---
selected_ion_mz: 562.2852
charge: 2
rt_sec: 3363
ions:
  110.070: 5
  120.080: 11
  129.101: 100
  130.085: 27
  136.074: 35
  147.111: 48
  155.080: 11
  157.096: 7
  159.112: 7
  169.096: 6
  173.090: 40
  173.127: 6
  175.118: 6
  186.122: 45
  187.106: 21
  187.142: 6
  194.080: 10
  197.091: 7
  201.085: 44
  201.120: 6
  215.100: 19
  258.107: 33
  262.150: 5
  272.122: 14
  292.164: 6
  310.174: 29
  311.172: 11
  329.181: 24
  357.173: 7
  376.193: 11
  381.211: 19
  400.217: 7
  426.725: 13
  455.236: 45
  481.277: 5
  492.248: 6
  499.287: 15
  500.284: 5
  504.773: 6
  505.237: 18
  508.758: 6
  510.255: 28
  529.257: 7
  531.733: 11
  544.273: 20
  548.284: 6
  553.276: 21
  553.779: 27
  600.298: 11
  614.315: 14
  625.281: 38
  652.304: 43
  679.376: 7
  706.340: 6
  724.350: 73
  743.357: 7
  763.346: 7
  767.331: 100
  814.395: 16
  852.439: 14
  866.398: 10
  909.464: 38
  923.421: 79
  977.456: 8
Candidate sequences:
* (fo)-SVGKVDEAYK - likely, 70%
* S(fo)VGKVDEAYK - unlikely, 20%
Measured neutral mass: 1122.556 Da
Peak identities (top candidate): 129.10 y1-H2O; 130.09 y1-NH3; 136.07 Y immonium; 147.11 y1; 157.10 internal VG; 173.09 internal EA-CO; 186.12 internal GK; 187.11 a2; 197.09 b2-H2O; 201.09 internal EA; 215.10 b2; 272.12 b3; 292.16 y2-H2O; 310.17 y2; 381.21 y3; 400.22 b4; 426.73 y7(2+); 455.24 y8(2+); 481.28 b5-H2O; 492.25 y4-H2O; 499.29 b5; 504.77 y9(2+); 510.26 y4; 553.28 p-H2O(2+); 553.78 p-NH3(2+); 614.32 b6; 625.28 y5; 706.34 y6-H2O; 724.35 y6; 743.36 b7; 814.40 b8; 852.44 y7; 909.46 y8; 977.46 b9

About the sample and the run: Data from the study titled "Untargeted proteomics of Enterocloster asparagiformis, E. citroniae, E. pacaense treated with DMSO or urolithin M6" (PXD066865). Conditions of this sample: material: cell lysate; treatment: vehicle (DMSO); time: 4 h. Digestion enzyme: trypsin. These spectra were measured on Orbitrap Fusion.